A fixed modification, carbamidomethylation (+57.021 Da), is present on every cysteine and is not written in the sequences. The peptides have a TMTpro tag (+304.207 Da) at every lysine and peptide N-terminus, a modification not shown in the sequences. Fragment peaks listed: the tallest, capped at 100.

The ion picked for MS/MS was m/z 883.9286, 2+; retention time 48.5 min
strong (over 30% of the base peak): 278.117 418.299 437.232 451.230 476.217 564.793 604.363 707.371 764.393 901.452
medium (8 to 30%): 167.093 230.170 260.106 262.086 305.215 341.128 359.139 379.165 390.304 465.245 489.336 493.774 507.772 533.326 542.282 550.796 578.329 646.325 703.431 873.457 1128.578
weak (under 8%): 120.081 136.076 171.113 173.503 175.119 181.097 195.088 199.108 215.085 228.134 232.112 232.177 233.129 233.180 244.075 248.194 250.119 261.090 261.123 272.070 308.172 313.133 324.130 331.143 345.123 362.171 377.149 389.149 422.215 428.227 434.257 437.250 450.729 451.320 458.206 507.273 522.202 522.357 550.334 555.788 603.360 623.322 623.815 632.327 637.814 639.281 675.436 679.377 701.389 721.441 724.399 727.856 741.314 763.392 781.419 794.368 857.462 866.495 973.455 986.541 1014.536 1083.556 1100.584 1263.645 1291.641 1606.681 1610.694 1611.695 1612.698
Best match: CIEGHINYPTCV
How sure: confident, 99%
Modifications: only the fixed ones | Calculated monoisotopic mass: 1765.8452 Da | Precursor mass error: -1.5 ppm | Intensity explained: 47% | Bonds covered: 10 of 11 | Residues the ladder does not order: C11-V12
Peaks accounted for: b4 764.393 | b7^2 564.793 | y2 278.117 | b5 901.452 | y4 476.217 | b3 707.371 | a5 873.457 | b6^2 507.772 | b1 465.245 | b7 1128.578 | internal PTC-H2O 341.128 | cleaved tag 305.215 | b2 578.329 | b8^2 646.325 | internal PTC 359.139 | y3 379.165 | y2-H2O 260.106 | b6 1014.536 | y5 639.281 | b7-H2O^2 555.788 | a8 1263.645 | y4-H2O 458.206 | a2 550.334 | a1 437.250 | a3 679.377 | internal GHIN 422.215 | a6 986.541 | a7 1100.584 | imm. Y 136.076 | b8 1291.641 | b8-NH3^2 637.814 | internal GHI 308.172 | internal YPT 362.171 | internal EGH 324.130 | internal YPTC 522.202

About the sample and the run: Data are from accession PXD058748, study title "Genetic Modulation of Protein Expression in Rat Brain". The sample was prepared from Rattus norvegicus. Sample details: material: whole brain. Proteins were cut into peptides with trypsin. Acquisition: HCD on Orbitrap Fusion.